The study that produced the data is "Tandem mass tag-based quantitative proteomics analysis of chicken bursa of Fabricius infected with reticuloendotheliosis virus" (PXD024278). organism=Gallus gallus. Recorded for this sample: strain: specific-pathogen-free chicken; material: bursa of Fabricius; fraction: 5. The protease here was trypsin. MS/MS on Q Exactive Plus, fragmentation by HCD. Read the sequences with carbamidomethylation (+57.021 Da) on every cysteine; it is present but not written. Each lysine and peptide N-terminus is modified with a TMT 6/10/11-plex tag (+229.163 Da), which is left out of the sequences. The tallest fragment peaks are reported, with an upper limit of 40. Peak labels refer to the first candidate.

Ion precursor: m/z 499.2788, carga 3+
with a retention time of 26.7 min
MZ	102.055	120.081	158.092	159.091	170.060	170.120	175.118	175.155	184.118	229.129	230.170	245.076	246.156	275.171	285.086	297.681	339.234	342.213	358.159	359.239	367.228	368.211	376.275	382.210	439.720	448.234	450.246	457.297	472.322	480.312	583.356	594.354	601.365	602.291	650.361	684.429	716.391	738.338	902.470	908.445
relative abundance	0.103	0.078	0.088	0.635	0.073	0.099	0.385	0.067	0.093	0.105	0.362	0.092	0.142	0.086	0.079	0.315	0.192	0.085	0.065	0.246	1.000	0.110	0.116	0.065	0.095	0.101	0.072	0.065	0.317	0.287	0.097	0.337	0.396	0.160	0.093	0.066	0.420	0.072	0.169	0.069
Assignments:
mz,ion
102.055,Imm-E
158.092,y1-17
159.091,Imm-W
175.118,y1
184.118,b1^2
229.129,y2-17
230.170,cleaved tag
245.076,internal-DE
246.156,y2
297.681,b3^2
339.234,a1
342.213,y3-17
358.159,internal-DEL
359.239,y3
367.228,b1
382.210,b4-17^2
439.720,b5-17^2
448.234,b5^2
472.322,y4
480.312,b2
583.356,y5-18
594.354,b3
601.365,y5
716.391,y6
902.470,y7
ID: HINWDELLAR (almost certain)
Mass error: -0.0 ppm; Share of listed intensity explained: 83%; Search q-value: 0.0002